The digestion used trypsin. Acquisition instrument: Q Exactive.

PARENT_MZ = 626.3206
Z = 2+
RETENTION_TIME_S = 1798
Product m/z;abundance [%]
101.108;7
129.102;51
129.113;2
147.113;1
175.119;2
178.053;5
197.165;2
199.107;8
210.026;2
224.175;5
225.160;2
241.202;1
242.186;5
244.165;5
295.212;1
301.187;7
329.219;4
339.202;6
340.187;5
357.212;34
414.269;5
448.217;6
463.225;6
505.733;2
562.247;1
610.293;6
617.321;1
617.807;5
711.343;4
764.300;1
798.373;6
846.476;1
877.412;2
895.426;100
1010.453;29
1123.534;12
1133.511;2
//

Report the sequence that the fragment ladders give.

Converting the precursor at m/z 626.3206 (2+) to neutral mass gives 1250.627 Da.

y ladder, starting at 19.018 for water plus a proton, read from the C-terminus:
y1 175.119: +156.101 = R
y 463.225: +288.106 = maybe C(+57.02) + K, or C(+57.02) + Q; order not shown
y 610.293: +147.068 = F
y 711.343: +101.050 = T
y 798.373: +87.030 = S
y 895.426: +97.053 = P
y 1010.453: +115.027 = D
y 1123.534: +113.081 = L/I
Gap between the last y ion and the whole peptide (MH+): 128.10 = K

b ladder from the N-terminus, baseline proton = 1.007:
b2 242.186: +241.179 = maybe K + L/I; order not shown
b3 357.212: +115.026 = D

Result: KLDPSTF[288.106 Da]R, incomplete where a mass is shown. Each L may be isoleucine.

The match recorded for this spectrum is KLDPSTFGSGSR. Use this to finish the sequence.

Gap 288.106 -> GSGS (288.107)
Peptide mass: 1250.626 Da (calculated).

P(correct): 99%
Interpreted peaks: a1 = 101.108; Imm-R = 129.113; y1 = 175.119; b2-H2O = 224.175; b2-NH3 = 225.160; b2 = 242.186; a3 = 329.219; b3-H2O = 339.202; b3-NH3 = 340.187; b3 = 357.212; y9++ = 448.217; y5 = 463.225; y10++ = 505.733; y6 = 610.293; prec-NH3++ = 617.807; y7 = 711.343; y8 = 798.373; y9-H2O = 877.412; y9 = 895.426; y10 = 1010.453; y11 = 1123.534